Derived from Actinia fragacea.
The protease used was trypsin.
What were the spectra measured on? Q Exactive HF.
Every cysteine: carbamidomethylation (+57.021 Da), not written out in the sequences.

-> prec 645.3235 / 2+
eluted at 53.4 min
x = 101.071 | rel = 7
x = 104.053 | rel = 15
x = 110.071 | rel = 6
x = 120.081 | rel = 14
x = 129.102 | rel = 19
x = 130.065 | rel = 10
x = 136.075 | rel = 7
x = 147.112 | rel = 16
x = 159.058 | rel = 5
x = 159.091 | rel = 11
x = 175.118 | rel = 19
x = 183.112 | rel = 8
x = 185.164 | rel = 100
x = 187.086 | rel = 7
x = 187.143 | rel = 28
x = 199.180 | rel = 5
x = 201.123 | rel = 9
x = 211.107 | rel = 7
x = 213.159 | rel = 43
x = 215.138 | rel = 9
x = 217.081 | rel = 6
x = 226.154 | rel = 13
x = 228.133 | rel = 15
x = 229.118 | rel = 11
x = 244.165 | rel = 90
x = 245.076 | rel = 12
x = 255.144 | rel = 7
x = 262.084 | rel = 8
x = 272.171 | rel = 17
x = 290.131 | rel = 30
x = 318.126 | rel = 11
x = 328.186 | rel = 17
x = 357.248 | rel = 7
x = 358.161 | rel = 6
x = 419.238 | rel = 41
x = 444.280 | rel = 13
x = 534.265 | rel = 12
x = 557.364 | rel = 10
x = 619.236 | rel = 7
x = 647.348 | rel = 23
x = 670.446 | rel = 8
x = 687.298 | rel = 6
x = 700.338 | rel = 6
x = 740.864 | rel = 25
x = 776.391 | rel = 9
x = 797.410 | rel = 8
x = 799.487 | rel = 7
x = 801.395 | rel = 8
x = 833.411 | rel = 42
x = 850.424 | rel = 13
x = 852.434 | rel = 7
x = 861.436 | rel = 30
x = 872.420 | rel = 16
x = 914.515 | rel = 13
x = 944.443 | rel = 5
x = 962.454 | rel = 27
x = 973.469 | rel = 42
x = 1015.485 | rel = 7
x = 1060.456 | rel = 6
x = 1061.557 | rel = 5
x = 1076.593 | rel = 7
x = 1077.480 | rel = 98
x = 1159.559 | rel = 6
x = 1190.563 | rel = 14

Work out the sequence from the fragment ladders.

The precursor has m/z 645.3235 and charge 2+, which gives a neutral mass of 1288.632 Da.

From the C-terminus, the y series, with water plus one proton (19.018) as its origin:
y1 175.118: +156.100 = R
y2 272.171: +97.053 = P
y3 419.238: +147.067 = F
y4 534.265: +115.027 = D
y5 647.348: +113.083 = L/I
y6 776.391: +129.043 = E
y7 833.411: +57.020 = G
y8 962.454: +129.043 = E
y9 1077.480: +115.026 = D
y10 1190.563: +113.083 = L/I
From the final y ion to the whole peptide (MH+): 99.08 = V

b series | from N-terminus | start H+ (1.007):
b2 213.159: +212.152 = a gap that could be L/I + V
b3 328.186: +115.027 = D

Assigned peptide VLDEGELDFPR, theoretical mass 1288.630 Da. Telling L from I takes more than these masses.

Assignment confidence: 99%
Ion assignments: 120.08: immonium F | 175.12: y1+ | 185.16: a2+ | 201.12: internal LD-CO | 213.16: b2+ | 217.08: internal DE-CO | 229.12: internal LD | 245.08: internal DE | 255.14: y2-NH3+ | 272.17: y2+ | 328.19: b3+ | 358.16: internal LDE | 419.24: y3+ | 534.27: y4+ | 647.35: y5+ | 776.39: y6+ | 833.41: y7+ | 944.44: y8-H2O+ | 962.45: y8+ | 1060.46: y9-NH3+ | 1077.48: y9+ | 1190.56: y10+